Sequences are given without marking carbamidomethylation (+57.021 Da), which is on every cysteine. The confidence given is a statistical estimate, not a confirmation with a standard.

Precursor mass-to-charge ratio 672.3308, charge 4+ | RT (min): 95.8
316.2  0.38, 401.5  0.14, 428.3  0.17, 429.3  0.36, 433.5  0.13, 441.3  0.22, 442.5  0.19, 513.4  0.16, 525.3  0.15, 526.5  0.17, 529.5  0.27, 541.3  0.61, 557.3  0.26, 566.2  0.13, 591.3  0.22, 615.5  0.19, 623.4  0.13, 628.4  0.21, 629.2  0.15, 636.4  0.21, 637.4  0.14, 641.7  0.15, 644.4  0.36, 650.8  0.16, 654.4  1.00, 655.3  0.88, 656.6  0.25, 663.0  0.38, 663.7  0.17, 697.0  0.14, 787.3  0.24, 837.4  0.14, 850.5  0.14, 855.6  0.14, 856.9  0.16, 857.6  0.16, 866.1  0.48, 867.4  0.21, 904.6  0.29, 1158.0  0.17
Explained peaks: 428.3 y4, 401.5 y7²⁺, 787.3 y14²⁺, 837.4 y15²⁺, 866.1 y16²⁺, 525.3 b5, 850.5 b16²⁺, 557.3 y5-H2O, 654.4 y6-H2O, 867.4 b8-H2O
Best hit: QVSPITQMAGTFEHATGEEPFALPK
Probability correct: 0.90
Modifications: none; Calculated mass: 2685.3109 Da; Mass error: -6.2 ppm; Share of listed intensity explained: 29%; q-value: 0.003; From protein: Dipeptidyl-peptidase (MXAN_3774, Q1D5W7); Precursor neutral mass: 2685.294 Da; Residues whose order the peaks leave open: Q1-I5, T6-A9, F12-T16, G17-E18, E19-F21, A22-K25

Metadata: The sample comes from Myxococcus xanthus DK 1622. The sample: strain: DK1622; material: colony cells from interaction zone; medium: CTT agar (1.5%); pairing: wild type with wild type (non-boundary); genotype: wild type. Peptides were produced with trypsin as the protease. Acquisition: CID on LTQ Orbitrap Velos. MS2 resolution: low (0.5 m/z tolerance).